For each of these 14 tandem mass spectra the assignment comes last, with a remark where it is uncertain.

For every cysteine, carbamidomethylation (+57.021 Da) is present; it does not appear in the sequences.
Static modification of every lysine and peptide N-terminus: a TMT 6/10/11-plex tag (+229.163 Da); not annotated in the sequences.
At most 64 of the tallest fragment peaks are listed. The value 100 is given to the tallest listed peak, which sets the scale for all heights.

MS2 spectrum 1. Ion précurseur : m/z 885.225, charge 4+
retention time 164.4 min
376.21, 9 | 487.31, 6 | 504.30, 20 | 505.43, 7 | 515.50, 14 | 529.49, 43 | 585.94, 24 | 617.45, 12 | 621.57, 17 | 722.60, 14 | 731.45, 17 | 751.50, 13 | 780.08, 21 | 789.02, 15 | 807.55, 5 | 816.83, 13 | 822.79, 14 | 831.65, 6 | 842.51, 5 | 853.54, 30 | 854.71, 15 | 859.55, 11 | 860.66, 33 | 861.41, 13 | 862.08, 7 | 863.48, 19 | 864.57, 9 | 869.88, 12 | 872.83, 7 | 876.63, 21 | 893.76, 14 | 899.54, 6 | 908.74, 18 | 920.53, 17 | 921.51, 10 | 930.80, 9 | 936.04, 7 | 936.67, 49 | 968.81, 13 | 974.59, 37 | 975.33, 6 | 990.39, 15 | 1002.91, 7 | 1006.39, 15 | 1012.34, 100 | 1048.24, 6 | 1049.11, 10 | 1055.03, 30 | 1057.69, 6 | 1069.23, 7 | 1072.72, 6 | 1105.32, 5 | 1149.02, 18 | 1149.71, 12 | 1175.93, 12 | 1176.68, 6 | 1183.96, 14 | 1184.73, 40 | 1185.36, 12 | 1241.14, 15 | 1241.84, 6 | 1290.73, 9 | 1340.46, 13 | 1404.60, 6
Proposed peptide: unidentified
Observed mass: 3536.871 Da

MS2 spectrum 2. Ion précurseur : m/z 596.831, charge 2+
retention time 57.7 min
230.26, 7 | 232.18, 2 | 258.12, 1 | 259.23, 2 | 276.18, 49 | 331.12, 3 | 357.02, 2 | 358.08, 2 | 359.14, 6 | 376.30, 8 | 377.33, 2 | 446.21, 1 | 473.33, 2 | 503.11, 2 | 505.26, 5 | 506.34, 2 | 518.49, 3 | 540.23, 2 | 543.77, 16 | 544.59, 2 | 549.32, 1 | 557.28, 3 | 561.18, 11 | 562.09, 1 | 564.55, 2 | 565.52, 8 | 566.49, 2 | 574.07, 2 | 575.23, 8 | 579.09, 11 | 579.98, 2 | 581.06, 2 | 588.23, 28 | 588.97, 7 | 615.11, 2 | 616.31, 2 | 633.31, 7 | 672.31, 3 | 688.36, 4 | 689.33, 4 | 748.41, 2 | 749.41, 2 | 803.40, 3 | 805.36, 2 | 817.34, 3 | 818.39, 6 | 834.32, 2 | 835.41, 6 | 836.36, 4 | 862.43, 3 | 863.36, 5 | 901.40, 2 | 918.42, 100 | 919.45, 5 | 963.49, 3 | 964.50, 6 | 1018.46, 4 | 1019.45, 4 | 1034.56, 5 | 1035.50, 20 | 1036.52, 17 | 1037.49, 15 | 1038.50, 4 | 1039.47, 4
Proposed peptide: TGGGGEEK
Confidence: 65%
Observed mass: 1191.647 Da
Ion assignments: 331.12 b1; 376.30 y1; 377.33 y1 13C; 505.26 y2; 688.36 b6; 748.41 y5; 817.34 b7; 862.43 y7

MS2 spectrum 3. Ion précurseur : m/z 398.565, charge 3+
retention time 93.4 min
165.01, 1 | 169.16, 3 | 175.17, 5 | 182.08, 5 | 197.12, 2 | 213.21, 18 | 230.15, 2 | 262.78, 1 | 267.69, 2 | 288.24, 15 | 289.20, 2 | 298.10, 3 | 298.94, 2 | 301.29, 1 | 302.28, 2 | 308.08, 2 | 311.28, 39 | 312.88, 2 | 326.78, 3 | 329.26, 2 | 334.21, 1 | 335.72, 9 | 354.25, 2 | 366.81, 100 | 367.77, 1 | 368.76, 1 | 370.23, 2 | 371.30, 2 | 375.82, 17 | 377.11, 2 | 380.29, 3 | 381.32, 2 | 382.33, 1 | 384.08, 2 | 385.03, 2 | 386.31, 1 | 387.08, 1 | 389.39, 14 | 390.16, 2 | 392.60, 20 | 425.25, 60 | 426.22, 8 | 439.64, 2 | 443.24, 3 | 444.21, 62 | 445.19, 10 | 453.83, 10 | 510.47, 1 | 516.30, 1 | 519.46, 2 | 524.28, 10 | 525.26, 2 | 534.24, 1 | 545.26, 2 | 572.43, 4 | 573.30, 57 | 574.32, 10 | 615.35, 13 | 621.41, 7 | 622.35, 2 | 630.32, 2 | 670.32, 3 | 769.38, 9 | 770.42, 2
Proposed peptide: VDEPVHIR
Confidence: 99%
Species: Rattus norvegicus; Observed mass: 1192.673 Da; Residues the ladder does not order: none
Ion assignments: 175.17 y1; 213.21 y3²⁺; 288.24 y2; 311.28 y5²⁺; 326.78 b4-H2O²⁺; 329.26 b1; 335.72 b4²⁺; 366.81 y6-H2O²⁺; 375.82 y6²⁺; 392.60 precursor-H2O³⁺; 425.25 y3; 444.21 b2; 445.19 b2 13C; 453.83 b6²⁺; 524.28 y4; 525.26 y4 13C; 573.30 b3; 574.32 b3 13C; 621.41 y5; 622.35 y5 13C; 670.32 b4; 769.38 b5; 770.42 b5 13C

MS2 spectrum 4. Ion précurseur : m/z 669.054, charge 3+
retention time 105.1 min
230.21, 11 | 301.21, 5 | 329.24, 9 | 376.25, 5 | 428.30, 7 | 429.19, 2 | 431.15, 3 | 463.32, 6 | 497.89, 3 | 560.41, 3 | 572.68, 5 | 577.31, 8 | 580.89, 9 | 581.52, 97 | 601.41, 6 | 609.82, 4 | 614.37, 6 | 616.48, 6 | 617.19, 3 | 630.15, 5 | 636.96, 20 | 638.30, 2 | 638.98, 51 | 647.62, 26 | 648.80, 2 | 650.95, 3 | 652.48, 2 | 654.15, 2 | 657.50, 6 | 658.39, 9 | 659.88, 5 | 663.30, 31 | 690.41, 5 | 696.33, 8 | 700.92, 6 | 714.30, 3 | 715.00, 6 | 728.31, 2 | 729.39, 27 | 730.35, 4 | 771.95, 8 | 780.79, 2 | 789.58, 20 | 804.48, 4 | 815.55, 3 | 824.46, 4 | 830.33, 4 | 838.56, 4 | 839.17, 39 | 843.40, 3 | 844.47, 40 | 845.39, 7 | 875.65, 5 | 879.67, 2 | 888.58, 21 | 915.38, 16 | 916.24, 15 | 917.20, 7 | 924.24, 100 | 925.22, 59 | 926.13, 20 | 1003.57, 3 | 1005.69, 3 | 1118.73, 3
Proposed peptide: VVGEDDKNLNSK
Confidence: 99%
Species: Rattus norvegicus; Observed mass: 2004.140 Da; Residues the ladder does not order: G3-E4
Ion assignments: 301.21 a1; 329.24 b1; 376.25 y1; 428.30 b2; 429.19 b2 13C; 463.32 y2; 577.31 y3; 581.52 y6²⁺; 601.41 b7²⁺; 614.37 b4; 638.98 y7²⁺; 658.39 b8²⁺; 663.30 precursor-H2O³⁺; 690.41 y4; 696.33 y8²⁺; 715.00 b9²⁺; 729.39 b5; 730.35 b5 13C; 771.95 b10²⁺; 789.58 y10²⁺; 804.48 y5; 815.55 b11²⁺; 839.17 y11²⁺; 844.47 b6; 845.39 b6 13C

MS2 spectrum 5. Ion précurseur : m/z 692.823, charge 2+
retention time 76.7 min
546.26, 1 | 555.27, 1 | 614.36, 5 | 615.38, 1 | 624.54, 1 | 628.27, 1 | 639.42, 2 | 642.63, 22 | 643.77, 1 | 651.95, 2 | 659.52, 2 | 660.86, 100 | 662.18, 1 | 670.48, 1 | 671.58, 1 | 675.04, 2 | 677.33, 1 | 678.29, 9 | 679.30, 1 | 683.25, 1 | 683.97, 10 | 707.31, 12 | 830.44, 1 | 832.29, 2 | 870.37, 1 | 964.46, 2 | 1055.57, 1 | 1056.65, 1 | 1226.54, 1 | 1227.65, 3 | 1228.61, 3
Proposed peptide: unknown
Observed mass: 1383.631 Da

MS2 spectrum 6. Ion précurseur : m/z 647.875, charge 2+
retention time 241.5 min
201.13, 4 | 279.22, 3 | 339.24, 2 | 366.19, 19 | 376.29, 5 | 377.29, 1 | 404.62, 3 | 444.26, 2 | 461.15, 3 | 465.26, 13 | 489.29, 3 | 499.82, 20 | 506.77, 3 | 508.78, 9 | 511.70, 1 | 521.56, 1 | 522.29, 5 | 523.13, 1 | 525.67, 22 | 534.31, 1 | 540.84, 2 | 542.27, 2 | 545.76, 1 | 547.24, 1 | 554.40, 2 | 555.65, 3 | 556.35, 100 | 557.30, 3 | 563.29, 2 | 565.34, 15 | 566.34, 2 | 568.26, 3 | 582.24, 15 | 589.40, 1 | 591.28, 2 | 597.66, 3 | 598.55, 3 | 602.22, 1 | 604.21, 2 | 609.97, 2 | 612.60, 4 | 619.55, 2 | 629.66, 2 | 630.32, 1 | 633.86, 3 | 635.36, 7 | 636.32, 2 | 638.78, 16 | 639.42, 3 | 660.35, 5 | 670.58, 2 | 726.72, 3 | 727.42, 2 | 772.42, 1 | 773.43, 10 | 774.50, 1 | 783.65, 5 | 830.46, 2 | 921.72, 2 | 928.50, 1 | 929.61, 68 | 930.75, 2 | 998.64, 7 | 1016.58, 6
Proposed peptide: ETSIIGVSLF
Confidence: 99%
Species: Rattus norvegicus; Observed mass: 1293.735 Da; Residues the ladder does not order: E1-I4, L9-F10
Ion assignments: 279.22 y2; 366.19 y3; 465.26 y4; 522.29 y5; 523.13 y5 13C; 635.36 y6; 636.32 y6 13C; 638.78 precursor-H2O²⁺; 660.35 b4; 773.43 b5; 774.50 b5 13C; 830.46 b6; 929.61 b7; 930.75 b7 13C; 998.64 b8-H2O; 1016.58 b8

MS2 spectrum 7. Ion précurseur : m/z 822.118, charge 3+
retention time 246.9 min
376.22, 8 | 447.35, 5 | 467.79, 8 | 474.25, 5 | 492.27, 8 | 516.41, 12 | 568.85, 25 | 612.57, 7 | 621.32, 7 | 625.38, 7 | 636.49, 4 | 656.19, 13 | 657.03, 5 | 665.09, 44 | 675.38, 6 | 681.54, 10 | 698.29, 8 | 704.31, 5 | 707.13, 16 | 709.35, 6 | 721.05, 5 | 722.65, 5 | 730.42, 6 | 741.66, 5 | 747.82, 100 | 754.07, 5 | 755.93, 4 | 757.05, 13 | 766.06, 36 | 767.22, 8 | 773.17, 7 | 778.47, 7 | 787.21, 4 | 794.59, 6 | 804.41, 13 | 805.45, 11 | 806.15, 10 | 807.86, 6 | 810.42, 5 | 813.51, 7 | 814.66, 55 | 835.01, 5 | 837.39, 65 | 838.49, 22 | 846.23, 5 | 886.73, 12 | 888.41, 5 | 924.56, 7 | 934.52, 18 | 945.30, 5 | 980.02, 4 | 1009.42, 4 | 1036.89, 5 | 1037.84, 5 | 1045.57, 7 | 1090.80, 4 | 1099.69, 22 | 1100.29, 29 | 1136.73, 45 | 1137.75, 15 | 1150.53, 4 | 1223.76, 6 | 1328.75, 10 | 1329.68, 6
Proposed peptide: FTFPDPPPLSPPVLGLHGVTF
Confidence: 90%
Observed mass: 2463.332 Da; Residues the ladder does not order: F1-F3, P4-D5, P8-L9, P11-L14, G15-V19, T20-F21
Ion assignments: 516.41 b7²⁺; 568.85 y11²⁺; 612.57 y12²⁺; 625.38 b3; 665.09 b10²⁺; 730.42 y7; 757.05 y15-H2O²⁺; 766.06 y15²⁺; 814.66 y16²⁺; 837.39 b5; 838.49 b5 13C; 924.56 y9-H2O; 934.52 b6; 1099.69 b19²⁺; 1136.73 y11; 1137.75 y11 13C; 1328.75 b10; 1329.68 b10 13C

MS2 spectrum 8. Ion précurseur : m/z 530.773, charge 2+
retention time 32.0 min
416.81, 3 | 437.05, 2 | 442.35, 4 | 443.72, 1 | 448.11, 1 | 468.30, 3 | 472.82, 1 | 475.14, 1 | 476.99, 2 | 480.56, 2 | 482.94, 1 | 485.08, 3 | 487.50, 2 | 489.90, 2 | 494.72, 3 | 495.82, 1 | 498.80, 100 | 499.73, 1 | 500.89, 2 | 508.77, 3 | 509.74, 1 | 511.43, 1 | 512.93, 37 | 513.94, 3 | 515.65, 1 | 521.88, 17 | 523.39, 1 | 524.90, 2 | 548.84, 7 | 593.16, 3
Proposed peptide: unidentified
Observed mass: 1059.531 Da

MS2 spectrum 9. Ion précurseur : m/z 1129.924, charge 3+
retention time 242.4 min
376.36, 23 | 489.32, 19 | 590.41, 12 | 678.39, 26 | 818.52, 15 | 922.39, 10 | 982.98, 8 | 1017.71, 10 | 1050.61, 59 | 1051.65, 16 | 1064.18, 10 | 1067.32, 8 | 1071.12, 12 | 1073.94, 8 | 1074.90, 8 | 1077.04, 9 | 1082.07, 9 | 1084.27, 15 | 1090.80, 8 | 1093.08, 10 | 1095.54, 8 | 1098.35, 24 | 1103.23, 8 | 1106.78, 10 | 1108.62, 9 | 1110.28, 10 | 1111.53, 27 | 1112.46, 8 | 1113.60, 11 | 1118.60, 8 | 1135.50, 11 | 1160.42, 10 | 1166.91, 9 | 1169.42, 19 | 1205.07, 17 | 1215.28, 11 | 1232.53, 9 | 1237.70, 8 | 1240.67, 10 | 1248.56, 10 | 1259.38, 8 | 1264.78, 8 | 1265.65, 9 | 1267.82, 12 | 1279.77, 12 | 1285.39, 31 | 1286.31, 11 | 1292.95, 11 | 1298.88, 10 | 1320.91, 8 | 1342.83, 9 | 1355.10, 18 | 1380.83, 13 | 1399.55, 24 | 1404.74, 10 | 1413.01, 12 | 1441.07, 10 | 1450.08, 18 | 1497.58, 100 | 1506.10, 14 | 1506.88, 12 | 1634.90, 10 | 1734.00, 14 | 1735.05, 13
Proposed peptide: ETAFPFQPGSITEVCITFDQADLTIK picked at isotope +1
Confidence: 99%
Species: Rattus norvegicus; Observed mass: 3386.750 Da (M+1 peak); Residues the ladder does not order: E1-F4, P5-Q7, P8-I11, T12-E13, C15-I16, F18-D19, Q20-A21
Ion assignments: 376.36 y1; 489.32 y2; 590.41 y3; 678.39 b4; 982.98 y15-H2O²⁺; 1017.71 y7; 1050.61 b7; 1051.65 b7 13C; 1169.42 y19²⁺; 1240.67 b20-H2O²⁺; 1279.77 y9; 1285.39 b21²⁺; 1342.83 b22²⁺; 1380.83 y10; 1399.55 b23²⁺; 1404.74 b11; 1450.08 b24²⁺; 1497.58 b25-H2O²⁺; 1634.90 b13; 1734.00 b14; 1735.05 b14 13C

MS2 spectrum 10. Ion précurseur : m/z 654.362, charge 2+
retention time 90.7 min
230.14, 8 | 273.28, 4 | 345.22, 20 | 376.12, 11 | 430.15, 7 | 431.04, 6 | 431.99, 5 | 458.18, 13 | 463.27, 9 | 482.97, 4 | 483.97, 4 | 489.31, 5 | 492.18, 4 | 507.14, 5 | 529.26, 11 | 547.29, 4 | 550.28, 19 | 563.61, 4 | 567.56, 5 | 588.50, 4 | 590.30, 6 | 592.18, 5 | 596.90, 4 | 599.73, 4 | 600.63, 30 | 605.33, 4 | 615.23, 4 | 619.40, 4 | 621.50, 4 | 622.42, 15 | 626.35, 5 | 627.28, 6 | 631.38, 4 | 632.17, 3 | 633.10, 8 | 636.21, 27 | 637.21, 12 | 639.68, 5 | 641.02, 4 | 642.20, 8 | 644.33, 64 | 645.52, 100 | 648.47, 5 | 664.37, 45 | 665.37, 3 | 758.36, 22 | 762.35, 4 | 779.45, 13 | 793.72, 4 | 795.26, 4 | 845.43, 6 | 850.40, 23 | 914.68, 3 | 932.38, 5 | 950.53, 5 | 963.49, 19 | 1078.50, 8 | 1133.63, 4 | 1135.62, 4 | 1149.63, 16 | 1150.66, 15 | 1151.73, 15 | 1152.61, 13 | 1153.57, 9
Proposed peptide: DLAN[Deamidated]NSSK
Confidence: 98%
Species: Rattus norvegicus; Observed mass: 1306.709 Da; Residues the ladder does not order: none
Ion assignments: 345.22 b1; 376.12 y1; 458.18 b2; 463.27 y2; 529.26 b3; 550.28 y3; 626.35 b4-H2O; 627.28 b4-NH3; 644.33 b4; 645.52 precursor-H2O²⁺; 664.37 y4; 665.37 y4 13C; 758.36 b5; 762.35 y5-NH3; 779.45 y5; 845.43 b6; 850.40 y6; 932.38 b7; 963.49 y7

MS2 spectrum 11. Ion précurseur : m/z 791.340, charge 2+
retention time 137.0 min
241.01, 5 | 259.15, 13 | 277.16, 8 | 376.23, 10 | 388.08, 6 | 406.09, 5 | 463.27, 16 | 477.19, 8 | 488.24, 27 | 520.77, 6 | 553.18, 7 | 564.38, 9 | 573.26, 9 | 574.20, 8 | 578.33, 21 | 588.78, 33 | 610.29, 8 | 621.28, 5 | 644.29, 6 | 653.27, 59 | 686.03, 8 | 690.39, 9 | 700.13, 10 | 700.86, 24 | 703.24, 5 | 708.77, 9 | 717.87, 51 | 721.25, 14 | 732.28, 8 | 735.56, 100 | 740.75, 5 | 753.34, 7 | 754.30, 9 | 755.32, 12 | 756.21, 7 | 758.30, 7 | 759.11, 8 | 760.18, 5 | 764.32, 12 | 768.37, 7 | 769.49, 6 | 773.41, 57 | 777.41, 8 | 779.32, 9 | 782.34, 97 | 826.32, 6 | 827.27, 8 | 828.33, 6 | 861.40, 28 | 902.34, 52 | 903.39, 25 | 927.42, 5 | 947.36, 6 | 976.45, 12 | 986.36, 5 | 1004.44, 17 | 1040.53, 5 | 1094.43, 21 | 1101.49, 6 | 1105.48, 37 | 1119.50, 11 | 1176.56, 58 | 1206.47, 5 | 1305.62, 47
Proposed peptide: GSNPFEDEAEEE
Confidence: 99%
Species: Rattus norvegicus; Observed mass: 1580.665 Da; Residues the ladder does not order: G1-N3, P4-F5
Ion assignments: 259.15 a1; 277.16 y2; 388.08 y3-H2O; 406.09 y3; 477.19 y4; 488.24 b3; 703.24 y6-H2O; 721.25 y6; 732.28 b5; 782.34 precursor-H2O²⁺; 861.40 b6; 976.45 b7; 1094.43 y9; 1105.48 b8; 1176.56 b9; 1305.62 b10

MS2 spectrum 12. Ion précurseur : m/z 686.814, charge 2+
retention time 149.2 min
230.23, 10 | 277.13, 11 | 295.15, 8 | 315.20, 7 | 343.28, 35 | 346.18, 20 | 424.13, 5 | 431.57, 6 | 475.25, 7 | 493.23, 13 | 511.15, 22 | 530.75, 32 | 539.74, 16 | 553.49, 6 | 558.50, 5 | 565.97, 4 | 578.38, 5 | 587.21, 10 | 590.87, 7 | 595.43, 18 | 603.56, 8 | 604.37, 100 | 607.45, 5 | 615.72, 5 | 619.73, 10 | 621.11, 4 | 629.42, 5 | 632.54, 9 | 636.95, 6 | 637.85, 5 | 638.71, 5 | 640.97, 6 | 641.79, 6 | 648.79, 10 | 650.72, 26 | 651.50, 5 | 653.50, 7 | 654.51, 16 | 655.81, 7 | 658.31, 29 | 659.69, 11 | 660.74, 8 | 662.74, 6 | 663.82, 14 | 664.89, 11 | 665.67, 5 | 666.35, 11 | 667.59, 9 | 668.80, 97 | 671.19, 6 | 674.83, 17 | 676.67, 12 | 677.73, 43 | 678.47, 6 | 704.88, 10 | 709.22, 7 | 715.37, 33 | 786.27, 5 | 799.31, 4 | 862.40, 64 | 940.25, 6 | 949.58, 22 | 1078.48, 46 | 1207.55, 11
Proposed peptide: DGGQQFSEEF
Confidence: 99%
Species: Rattus norvegicus; Observed mass: 1371.613 Da; Residues the ladder does not order: D1-Q4
Ion assignments: 277.13 y2-H2O; 295.15 y2; 424.13 y3; 493.23 y4-H2O; 511.15 y4; 587.21 b4; 658.31 y5; 677.73 precursor-H2O²⁺; 715.37 b5; 786.27 y6; 862.40 b6; 949.58 b7; 1078.48 b8; 1207.55 b9

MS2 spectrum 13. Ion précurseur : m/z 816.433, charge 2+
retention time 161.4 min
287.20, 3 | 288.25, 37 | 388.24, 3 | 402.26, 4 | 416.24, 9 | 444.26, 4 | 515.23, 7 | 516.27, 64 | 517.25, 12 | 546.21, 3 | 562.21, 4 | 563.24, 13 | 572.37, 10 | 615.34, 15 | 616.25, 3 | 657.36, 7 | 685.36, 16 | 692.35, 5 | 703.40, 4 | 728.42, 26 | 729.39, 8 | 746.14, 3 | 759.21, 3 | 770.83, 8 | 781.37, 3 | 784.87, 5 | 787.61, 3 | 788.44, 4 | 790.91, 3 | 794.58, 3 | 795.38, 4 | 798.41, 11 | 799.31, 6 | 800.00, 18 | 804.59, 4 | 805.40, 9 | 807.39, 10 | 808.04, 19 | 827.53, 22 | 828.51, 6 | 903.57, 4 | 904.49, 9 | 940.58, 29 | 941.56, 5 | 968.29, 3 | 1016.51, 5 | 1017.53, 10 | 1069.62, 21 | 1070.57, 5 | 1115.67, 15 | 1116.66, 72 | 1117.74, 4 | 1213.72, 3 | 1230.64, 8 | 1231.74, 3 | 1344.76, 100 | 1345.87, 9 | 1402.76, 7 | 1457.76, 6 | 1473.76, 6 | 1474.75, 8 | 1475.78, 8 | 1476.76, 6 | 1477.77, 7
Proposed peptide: GNDVLVIECN[Deamidated]LR
Confidence: 99%
Species: Rattus norvegicus; Observed mass: 1630.851 Da; Residues the ladder does not order: N2-D3, C9-N10
Ion assignments: 287.20 b1; 288.25 y2; 516.27 b3; 517.25 b3 13C; 546.21 y4-NH3; 563.24 y4; 615.34 b4; 616.25 b4 13C; 692.35 y5; 728.42 b5; 729.39 b5 13C; 788.44 y6-NH3; 805.40 y6; 807.39 precursor-H2O²⁺; 827.53 b6; 828.51 b6 13C; 904.49 y7; 940.58 b7; 941.56 b7 13C; 1017.53 y8; 1069.62 b8; 1070.57 b8 13C; 1116.66 y9; 1117.74 y9 13C; 1213.72 y10-H2O; 1344.76 b10; 1345.87 b10 13C; 1457.76 b11

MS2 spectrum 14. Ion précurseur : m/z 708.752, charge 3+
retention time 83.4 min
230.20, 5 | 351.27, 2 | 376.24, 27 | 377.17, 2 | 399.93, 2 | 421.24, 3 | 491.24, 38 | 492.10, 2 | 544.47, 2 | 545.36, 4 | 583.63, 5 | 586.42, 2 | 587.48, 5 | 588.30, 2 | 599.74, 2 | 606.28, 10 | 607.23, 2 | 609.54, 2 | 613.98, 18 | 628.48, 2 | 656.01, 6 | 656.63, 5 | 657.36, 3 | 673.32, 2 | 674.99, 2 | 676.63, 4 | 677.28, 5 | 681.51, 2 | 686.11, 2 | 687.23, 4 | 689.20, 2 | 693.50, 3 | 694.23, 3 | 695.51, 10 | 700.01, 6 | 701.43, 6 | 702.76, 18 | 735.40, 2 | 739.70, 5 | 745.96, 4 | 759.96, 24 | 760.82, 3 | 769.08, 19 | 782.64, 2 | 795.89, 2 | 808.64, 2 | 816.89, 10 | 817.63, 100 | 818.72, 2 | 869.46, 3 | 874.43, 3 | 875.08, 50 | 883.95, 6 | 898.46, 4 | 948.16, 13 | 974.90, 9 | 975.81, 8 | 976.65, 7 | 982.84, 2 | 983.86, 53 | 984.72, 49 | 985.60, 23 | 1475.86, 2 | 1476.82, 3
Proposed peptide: KNPAKYEN[Deamidated]DK
Confidence: 99%
Species: Rattus norvegicus; Observed mass: 2123.234 Da; Residues the ladder does not order: none
Ion assignments: 376.24 y1; 377.17 y1 13C; 399.93 b3²⁺; 491.24 y2; 492.10 y2 13C; 587.48 b1; 606.28 y3; 607.23 y3 13C; 613.98 b5²⁺; 628.48 y6²⁺; 695.51 b6²⁺; 701.43 b2; 702.76 precursor-H2O³⁺; 735.40 y4; 759.96 b7²⁺; 769.08 y9²⁺; 817.63 b8²⁺; 869.46 b4; 875.08 b9²⁺; 898.46 y5

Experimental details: Sample origin: Rattus norvegicus. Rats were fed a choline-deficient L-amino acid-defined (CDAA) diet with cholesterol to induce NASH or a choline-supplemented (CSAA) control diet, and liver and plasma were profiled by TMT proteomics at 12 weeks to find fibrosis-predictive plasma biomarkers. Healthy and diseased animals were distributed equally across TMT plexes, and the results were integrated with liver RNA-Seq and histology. The sample: strain: Han Wistar (RjHan:WI); time: 12 weeks on diet; diet: CDAA and CSAA animals mixed in one TMT plex. Enzyme: trypsin. Recorded with CID fragmentation (instrument: Orbitrap Fusion Lumos). MS2 resolution: low (0.5 m/z tolerance).